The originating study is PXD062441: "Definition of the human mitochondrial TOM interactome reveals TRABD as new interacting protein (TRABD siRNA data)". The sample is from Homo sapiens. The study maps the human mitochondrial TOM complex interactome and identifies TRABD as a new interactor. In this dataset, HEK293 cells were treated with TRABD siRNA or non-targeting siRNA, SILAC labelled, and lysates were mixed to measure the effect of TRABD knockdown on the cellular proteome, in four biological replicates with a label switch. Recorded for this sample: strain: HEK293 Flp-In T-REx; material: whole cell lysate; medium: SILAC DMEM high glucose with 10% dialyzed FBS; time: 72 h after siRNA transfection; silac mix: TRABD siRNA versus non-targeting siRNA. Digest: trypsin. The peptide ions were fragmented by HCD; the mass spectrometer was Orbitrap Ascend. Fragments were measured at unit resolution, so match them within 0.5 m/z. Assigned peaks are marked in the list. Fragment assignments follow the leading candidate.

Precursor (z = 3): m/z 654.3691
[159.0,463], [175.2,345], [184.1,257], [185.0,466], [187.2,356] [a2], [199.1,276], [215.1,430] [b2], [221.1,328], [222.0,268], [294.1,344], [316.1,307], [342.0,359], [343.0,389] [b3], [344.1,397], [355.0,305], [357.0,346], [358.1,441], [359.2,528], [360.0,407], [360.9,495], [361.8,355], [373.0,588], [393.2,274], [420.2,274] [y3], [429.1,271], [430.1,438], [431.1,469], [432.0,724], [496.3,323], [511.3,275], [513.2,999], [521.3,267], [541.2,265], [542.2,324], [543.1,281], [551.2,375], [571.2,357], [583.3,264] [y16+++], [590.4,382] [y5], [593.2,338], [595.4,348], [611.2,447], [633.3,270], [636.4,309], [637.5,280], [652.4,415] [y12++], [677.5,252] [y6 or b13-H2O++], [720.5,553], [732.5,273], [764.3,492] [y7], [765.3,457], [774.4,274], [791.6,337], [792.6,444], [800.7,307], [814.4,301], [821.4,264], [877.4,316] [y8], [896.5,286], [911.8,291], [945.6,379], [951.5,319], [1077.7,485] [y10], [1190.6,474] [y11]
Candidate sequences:
1. LTQLAMLLAEISSVAHQK[Label:13C(6)15N(2)] (confidence 0.99)
Molecular formula: C80[13C]6H149N21[15N]2O26S
Monoisotopic mass: 1960.0907 Da
Precursor error: -2.7 ppm
Backbone bonds with an ion: 9 of 17
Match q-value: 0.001
Species: Homo sapiens
Residues whose order the peaks leave open: L1-T2, L4-M6, A9-E10, V14-A15, H16-K18